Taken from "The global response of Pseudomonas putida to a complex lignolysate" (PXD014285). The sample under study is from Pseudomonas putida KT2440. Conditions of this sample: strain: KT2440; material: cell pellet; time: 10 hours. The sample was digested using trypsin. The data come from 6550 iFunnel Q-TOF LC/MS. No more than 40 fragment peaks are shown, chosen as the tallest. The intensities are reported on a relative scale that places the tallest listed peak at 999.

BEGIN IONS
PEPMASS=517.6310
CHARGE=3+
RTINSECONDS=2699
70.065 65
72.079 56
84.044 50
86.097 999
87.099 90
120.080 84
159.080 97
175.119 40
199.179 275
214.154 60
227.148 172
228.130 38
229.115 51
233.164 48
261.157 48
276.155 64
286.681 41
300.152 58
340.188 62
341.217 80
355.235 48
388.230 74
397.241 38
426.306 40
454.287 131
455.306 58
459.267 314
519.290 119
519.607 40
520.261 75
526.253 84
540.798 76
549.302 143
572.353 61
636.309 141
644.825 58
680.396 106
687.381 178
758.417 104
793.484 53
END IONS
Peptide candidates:
- LIAGVPELADIANVR: 0.65
- LIAGVPELADLANVR: 0.30
Mass alone cannot separate the I and L versions.
Neutral mass: 1549.871 Da
Ions assigned (first sequence): 70.065 = immonium P; 72.079 = immonium V; 84.044 = immonium E-H2O; 86.097 = immonium L/I; 175.119 = y1; 199.179 = a2; 286.681 = y5^2; 340.188 = int. PEL; 341.217 = int. IAGV; 355.235 = b4; 388.230 = y3; 459.267 = y4; 526.253 = int. PELAD; 549.302 = y10^2; 572.353 = y5; 680.396 = b7; 687.381 = y6; 758.417 = y7; 793.484 = b8